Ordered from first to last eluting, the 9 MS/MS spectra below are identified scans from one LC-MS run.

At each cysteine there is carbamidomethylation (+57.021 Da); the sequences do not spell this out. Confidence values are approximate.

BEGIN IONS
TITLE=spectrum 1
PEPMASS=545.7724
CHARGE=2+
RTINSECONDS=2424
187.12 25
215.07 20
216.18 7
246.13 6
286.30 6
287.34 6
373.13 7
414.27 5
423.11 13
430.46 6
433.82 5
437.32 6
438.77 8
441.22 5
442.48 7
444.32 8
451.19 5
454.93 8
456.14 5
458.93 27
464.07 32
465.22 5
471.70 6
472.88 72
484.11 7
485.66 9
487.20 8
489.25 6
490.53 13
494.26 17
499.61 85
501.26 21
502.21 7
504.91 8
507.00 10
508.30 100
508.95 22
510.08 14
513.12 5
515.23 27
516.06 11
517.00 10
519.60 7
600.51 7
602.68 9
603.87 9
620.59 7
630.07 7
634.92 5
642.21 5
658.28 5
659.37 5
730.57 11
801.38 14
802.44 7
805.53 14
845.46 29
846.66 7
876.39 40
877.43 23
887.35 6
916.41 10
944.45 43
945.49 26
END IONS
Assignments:
y3 +VAG	246.13
y5 +NE	489.25
y8 +SKT	805.53
y9 +A	876.39
y9^2	438.77
b2 +DV	215.07
b4 +AS	373.13
b5 +K	501.26
b8 +TNE	845.46
b9 +V	944.45
b9^2	472.88
b10^2 +A	508.30
a2	187.12
b5 M+1	502.21
y9 M+1	877.43
b9 M+1	945.49
Top candidate: DVASKTNEVAG, probability 99%
Modified residues: none
Formula: C44H75N13O19
Bond coverage: 8 of 10
Protein match: Heat shock protein 60, mitochondrial (hsp60, Q09864)

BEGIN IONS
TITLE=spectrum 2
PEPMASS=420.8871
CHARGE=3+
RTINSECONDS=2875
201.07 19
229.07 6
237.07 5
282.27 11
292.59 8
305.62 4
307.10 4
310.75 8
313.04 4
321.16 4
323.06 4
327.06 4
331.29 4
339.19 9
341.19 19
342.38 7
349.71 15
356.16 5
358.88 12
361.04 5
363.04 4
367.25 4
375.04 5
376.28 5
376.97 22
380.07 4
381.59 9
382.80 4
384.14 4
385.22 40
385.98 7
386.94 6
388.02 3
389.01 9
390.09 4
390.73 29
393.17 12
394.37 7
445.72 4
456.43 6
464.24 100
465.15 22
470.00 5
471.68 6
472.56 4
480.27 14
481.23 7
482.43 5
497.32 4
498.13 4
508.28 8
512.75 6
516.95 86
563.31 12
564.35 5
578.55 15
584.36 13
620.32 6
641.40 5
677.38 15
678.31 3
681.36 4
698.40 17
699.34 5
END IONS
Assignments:
y2 +MS	237.07
y3 +R	393.17
y4 +A	464.24
y5 +V	563.31
y5^2	282.27
y6 +G	620.32
y6^2	310.75
y7 +G	677.38
y7^2	339.19
y10^2 +RAQ	516.95
b2 +DI	229.07
b3 +R	385.22
b5 +AQ	584.36
b6 +G	641.40
b6^2	321.16
b7 +G	698.40
b7^2	349.71
b11^2	578.55
b3-H2O	367.25
a2	201.07
y4 M+1	465.15
y7 M+1	678.31
b7 M+1	699.34
Top candidate: DIRAQGGVARMS, probability 99%
Modified residues: none
Formula: C50H89N19O17S
Bond coverage: 9 of 11
Protein match: Probable pyridoxal 5'-phosphate synthase subunit PDX1 (snz1, O14027)

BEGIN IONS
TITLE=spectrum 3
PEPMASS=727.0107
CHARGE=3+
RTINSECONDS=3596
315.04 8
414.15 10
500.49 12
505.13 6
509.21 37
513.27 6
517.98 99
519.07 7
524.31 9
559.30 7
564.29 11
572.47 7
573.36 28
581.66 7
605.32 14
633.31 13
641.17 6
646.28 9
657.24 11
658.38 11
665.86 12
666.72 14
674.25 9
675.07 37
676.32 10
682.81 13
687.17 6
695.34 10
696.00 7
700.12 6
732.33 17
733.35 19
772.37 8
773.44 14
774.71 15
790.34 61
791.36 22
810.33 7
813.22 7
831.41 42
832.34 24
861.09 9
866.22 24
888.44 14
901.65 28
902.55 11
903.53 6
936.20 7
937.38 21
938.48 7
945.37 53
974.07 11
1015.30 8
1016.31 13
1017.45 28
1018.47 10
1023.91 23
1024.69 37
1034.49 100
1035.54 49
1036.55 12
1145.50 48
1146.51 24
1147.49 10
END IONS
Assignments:
y6	605.32
y7 +A	676.32
y8 +G	733.35
y9 +G	790.34
y10 +F	937.38
y11 +P	1034.49
y11^2	517.98
y12^2 +Q	581.66
y13^2 +E	646.28
y14^2 +G	675.07
b4	505.13
b6 +GA	633.31
b7 +V	732.33
b8 +V	831.41
b10 +GE	1017.45
b10^2	509.21
b11 +Q	1145.50
b13^2 +PF	695.34
b17^2	866.22
b18^2 +A	901.65
b19^2 +S	945.37
y9-H2O	772.37
y14-H2O^2	665.86
b11-H2O^2	564.29
b9 or y19^2	888.44
y9 M+1	791.36
b8 M+1	832.34
y10 M+1	938.48
b10 M+1	1018.47
y11 M+1	1035.54
b11 M+1	1146.51
Top candidate: DKCTGAVVGEQPFGGARASGTN, probability 99%
Modified residues: only the fixed ones
Formula: C89H143N29O33S
Bond coverage: 15 of 21
Protein match: Probable delta-1-pyrroline-5-carboxylate dehydrogenase (SPBC24C6.04, O74766)

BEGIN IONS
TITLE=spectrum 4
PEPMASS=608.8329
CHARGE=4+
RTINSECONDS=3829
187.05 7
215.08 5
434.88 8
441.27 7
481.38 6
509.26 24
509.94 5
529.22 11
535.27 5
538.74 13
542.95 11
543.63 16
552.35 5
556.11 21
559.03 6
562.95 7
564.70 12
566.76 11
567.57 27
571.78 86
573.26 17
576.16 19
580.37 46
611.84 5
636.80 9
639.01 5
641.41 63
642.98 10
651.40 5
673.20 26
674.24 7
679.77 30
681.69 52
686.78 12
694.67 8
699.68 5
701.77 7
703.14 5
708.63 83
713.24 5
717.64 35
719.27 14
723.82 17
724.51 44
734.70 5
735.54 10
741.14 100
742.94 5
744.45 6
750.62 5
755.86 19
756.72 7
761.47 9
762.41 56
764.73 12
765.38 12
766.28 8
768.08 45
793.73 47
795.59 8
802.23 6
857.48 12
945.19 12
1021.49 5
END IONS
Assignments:
y6	719.27
y9^2 +LGK	509.26
b12^2	708.63
b13^2 +L	765.38
b14^2 +G	793.73
b15^2 +K	857.48
b18^2 +EAK	1021.49
b18^3	681.69
b19^3 +K	724.51
y5-NH3	573.26
b13-H2O^2 or b20-H2O^3	755.86
Top candidate: DMLRSQVARQTELGKEAKKIM, probability 99%
Modified residues: none
Formula: C102H182N32O32S2
Bond coverage: 6 of 20
Protein match: Adenylate kinase (adk1, P33075)

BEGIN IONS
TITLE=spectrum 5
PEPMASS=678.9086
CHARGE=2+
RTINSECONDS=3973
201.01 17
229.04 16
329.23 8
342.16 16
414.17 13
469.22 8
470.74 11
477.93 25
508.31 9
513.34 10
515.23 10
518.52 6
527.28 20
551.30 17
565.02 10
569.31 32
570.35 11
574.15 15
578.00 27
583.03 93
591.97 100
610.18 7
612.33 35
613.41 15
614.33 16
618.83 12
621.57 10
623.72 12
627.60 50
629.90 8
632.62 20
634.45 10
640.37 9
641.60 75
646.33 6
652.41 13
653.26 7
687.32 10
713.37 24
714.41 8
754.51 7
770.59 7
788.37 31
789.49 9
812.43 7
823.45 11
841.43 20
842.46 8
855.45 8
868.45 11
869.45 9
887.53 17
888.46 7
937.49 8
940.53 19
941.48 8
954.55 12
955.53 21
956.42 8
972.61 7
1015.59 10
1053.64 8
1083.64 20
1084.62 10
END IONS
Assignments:
y7	687.32
y8 +T	788.37
y9 +V	887.53
y10 +K	1015.59
y10^2	508.31
y11^2 +I	565.02
y12^2 +I	621.57
b2 +DI	229.04
b3 +I	342.16
b5 +KV	569.31
b8 +TPT	868.45
b9 +S	955.53
b10 +K	1083.64
b11^2 +V	591.97
b12^2 +V	641.60
y12-H2O^2	612.33
b5-H2O	551.30
b6-H2O	652.41
b9-H2O	937.49
a2	201.01
b5 M+1	570.35
y8 M+1	789.49
y9 M+1	888.46
b9 M+1	956.42
b10 M+1	1084.62
Top candidate: DIIKVTPTSKVVG, probability 99%
Modified residues: none
Formula: C61H109N15O19
Bond coverage: 11 of 12
Protein match: Pyruvate carboxylase (pyr1, Q9UUE1)

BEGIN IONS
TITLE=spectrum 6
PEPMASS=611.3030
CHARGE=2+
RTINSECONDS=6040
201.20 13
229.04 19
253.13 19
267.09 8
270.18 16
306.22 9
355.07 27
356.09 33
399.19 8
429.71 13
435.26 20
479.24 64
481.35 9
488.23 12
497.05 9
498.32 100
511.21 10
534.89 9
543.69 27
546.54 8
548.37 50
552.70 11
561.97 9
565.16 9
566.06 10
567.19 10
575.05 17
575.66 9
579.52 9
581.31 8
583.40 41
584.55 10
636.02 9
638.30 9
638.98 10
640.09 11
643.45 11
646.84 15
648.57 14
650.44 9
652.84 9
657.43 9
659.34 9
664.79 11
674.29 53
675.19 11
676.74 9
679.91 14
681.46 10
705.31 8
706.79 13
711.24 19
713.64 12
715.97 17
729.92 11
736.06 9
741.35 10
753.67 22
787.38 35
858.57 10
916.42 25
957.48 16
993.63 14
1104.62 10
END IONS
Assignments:
y3 +STV	306.22
y4 +E	435.26
y5 +I	548.37
y6 +Y	711.24
y9 +PAN	993.63
b2 +DL	229.04
b5 +PAN	511.21
b6 +Y	674.29
b7 +I	787.38
b8 +E	916.42
b10 +ST	1104.62
a2 or y2-H2O	201.20
b6 M+1	675.19
Top candidate: DLPANYIESTV, probability 99%
Modified residues: none
Formula: C54H84N12O20
Bond coverage: 6 of 10
Protein match: 2-hydroxyacyl-CoA lyase (hac1, Q9Y7M1)

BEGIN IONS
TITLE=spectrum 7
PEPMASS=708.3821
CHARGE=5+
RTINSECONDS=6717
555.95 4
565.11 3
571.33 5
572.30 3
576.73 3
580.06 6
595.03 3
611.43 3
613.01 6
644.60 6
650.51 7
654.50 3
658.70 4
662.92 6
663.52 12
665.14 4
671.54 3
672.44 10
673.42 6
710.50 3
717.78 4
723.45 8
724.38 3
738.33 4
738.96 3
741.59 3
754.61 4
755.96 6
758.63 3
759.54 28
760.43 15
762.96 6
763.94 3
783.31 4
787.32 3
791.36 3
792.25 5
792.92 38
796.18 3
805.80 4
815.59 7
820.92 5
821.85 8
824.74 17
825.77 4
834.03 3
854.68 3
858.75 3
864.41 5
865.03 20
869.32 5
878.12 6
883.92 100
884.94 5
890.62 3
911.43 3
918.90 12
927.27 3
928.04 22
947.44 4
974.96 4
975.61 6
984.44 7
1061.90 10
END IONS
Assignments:
y5	571.33
y6 +T	672.44
y7 +S	759.54
y9 +GM	947.44
b16^2	918.90
b21^3	792.92
b24^3 +SEG	883.92
y18-H2O^2	928.04
y7 M+1	760.43
Top candidate: DLNNAREISRHIVFAVLKQAVSEGMSTVDLPK, probability 90%
Modified residues: none
Formula: C154H257N45O48S
Bond coverage: 7 of 31
Protein match: NAD-dependent malic enzyme (mae2, P40375)

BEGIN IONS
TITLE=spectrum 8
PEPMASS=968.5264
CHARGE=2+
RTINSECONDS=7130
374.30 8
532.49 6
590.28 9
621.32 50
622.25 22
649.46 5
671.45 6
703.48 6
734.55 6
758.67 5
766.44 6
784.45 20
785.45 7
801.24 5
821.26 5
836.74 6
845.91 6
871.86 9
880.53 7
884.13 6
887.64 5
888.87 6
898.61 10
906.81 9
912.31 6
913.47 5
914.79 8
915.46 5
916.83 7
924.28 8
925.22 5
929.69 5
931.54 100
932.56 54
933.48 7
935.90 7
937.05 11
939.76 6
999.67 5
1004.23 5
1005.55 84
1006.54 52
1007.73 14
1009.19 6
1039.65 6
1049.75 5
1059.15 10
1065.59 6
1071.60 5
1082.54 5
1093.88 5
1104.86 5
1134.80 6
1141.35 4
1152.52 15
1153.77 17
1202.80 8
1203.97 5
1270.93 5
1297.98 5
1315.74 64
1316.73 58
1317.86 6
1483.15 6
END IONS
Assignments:
y6	621.32
y7 +I	734.55
y10 +PSS	1005.55
y11 +F	1152.52
b6	671.45
b7 +L	784.45
b8 +F	931.54
b11 +PSS	1202.80
b12 +I	1315.74
b17^2	924.28
b7-H2O	766.44
y6 M+1	622.25
b7 M+1	785.45
b8 M+1	932.56
y10 M+1	1006.54
b11 M+1	1203.97
b12 M+1	1316.73
Top candidate: DLLSNKLFPSSIPLYASA, probability 90%
Modified residues: none
Formula: C90H142N20O27
Bond coverage: 6 of 17
Protein match: Midasin (mdn1, O94248)

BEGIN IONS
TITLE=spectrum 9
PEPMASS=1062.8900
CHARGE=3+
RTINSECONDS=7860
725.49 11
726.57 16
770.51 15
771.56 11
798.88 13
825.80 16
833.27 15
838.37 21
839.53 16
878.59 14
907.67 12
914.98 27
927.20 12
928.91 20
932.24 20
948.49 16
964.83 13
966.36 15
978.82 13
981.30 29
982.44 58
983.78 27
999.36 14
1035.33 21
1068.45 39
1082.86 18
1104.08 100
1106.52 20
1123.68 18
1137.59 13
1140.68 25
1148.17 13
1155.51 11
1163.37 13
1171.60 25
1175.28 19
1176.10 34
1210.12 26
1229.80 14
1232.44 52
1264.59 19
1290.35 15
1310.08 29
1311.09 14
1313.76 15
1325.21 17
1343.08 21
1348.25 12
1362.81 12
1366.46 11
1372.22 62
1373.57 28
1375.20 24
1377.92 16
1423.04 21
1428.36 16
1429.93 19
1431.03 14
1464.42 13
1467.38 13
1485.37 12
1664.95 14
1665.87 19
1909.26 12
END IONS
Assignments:
y7	770.51
y11	1123.68
y21^2	1175.28
y24^2 +GVL	1310.08
y26^2 +GA	1373.57
b8	725.49
b9 +L	838.37
b16	1664.95
b16^2	833.27
b20^2	1068.45
y11-NH3	1106.52
Top candidate: DLVIGAGVLFNDYSTVGWRAAPNPNILLNS, probability 90%
Modified residues: none
Formula: C145H224N38O43
Bond coverage: 8 of 29
Protein match: Probable pyruvate decarboxylase Pdc101 (pdc101, Q92345)

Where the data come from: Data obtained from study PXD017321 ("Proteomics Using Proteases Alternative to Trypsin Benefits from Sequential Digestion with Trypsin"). The sample was prepared from Schizosaccharomyces pombe OY26. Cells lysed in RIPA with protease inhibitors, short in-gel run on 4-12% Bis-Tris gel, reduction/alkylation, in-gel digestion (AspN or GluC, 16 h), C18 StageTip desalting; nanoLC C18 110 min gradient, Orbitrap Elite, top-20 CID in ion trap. Experimental condition: strain: oy26; material: whole cell lysate; extract: in-gel digest with AspN. Proteolytic enzyme: Asp-N. Peptides were fragmented with CID and the spectra were recorded on LTQ Orbitrap Elite. MS2 resolution: low (0.5 m/z tolerance).